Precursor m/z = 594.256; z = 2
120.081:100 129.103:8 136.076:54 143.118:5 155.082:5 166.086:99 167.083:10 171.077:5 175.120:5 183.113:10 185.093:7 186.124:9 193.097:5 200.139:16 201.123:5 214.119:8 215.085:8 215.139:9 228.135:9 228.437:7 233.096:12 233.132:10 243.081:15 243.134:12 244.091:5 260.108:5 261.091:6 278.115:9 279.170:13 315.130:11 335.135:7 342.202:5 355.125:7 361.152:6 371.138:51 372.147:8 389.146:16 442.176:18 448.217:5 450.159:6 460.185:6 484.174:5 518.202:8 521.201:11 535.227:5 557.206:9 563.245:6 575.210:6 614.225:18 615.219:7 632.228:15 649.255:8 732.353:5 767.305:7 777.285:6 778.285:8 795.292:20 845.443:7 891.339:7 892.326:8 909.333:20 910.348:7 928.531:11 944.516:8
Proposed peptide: EMQADGYNIF (confidence 99%)
Mods: none
Intensity explained: 69%
Cleavages seen: 8 of 9
Neutral mass: 1186.497 Da
Cleavage: one end was not made by the enzyme
Residues whose order the peaks leave open: E1-M2
Fragment matches: 120.081 imm F; 166.086 y(1); 136.076 imm Y; 371.138 b(3)-H2O; 909.333 b(8); 795.292 b(7); 442.176 b(4)-H2O; 614.225 b(6)-H2O; 389.146 b(3); 200.139 internal NI-CO; 632.228 b(6); 243.081 b(2)-H2O; 279.170 y(2); 233.096 a(2); 315.130 internal QAD; 557.206 b(5)-H2O; 228.135 internal NI; 892.326 b(8)-NH3; 372.147 internal QADG; 335.135 internal GYN; 891.339 b(8)-H2O; 575.210 b(5); 777.285 b(7)-H2O; 361.152 a(3); 261.091 b(2); 460.185 b(4); 450.159 internal DGYN; 244.091 internal ADG; 448.217 internal GYNI

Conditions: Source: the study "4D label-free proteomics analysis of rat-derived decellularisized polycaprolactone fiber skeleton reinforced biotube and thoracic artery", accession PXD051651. The biological source of the sample is Rattus norvegicus. The protease here was trypsin. Instrument and fragmentation method: Orbitrap Fusion, HCD.